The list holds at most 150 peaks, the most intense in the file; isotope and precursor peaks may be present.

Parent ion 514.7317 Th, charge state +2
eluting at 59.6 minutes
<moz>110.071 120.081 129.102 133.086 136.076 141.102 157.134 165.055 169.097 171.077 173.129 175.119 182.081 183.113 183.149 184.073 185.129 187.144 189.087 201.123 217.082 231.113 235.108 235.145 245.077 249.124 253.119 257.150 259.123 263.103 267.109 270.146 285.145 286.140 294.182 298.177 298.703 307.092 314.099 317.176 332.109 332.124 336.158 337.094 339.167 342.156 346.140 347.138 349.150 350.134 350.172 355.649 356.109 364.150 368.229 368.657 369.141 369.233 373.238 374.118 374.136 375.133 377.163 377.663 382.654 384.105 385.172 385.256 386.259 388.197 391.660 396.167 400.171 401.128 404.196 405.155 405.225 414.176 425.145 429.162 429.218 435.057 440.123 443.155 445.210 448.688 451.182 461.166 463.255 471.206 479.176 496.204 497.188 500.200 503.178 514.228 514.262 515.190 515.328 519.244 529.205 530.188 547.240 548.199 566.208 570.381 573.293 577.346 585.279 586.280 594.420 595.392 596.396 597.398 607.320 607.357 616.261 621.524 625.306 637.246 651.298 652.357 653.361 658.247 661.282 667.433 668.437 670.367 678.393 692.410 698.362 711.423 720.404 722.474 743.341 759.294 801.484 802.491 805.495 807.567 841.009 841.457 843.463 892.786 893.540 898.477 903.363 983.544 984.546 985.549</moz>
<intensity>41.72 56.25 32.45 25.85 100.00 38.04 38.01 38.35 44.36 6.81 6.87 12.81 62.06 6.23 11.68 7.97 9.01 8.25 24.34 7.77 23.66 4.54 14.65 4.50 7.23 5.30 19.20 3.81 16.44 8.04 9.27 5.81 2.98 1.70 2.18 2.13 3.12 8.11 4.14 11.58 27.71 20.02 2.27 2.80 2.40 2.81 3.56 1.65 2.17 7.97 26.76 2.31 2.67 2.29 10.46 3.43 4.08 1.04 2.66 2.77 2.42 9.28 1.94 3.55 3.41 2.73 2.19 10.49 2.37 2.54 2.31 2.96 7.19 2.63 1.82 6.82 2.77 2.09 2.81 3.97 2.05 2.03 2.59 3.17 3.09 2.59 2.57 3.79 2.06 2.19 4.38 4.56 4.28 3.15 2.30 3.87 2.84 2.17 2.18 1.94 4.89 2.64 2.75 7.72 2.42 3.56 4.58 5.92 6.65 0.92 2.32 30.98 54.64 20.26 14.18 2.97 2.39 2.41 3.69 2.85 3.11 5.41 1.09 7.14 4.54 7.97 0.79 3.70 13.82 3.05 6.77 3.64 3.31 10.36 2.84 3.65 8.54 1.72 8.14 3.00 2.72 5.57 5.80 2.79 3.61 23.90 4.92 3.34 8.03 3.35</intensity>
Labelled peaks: 182.081 y(1) +Y | 253.119 y(2) +A | 350.172 y(3) +P | 463.255 y(4) +L | 217.082 b(2) +SE | 332.109 b(3) +D | 479.176 b(4) +F | 566.208 b(5) +S | 235.108 y(2)-H2O | 314.099 b(3)-H2O | 461.166 b(4)-H2O | 548.199 b(5)-H2O | 661.282 b(6)-H2O | 189.087 a(2) | 451.182 a(4) | 298.177 int. SLP | 332.124 int. DFS-H2O | 350.134 int. DFS | 120.081 imm F | 136.076 imm Y
Interpretation: SEDFSLPAY, probability 99%
PTMs: none
Calculated mass: 1027.4498 Da
Precursor error: -1.0 ppm
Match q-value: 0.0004
Protein match: Cytochrome c oxidase subunit 4 isoform 1, mitochondrial (COX4I1, P13073)
Protein positions: 30-38
Organism: Homo sapiens

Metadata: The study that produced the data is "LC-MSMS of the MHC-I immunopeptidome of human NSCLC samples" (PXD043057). The sample originates from Homo sapiens. Conditions of this sample: material: lung tumor tissue; clinical group: non-small cell lung carcinoma; extract: MHC class I immunoprecipitation (W6/32), eluted peptides. Data were acquired on peptides that had not been treated with a protease. Spectra from orbitrap.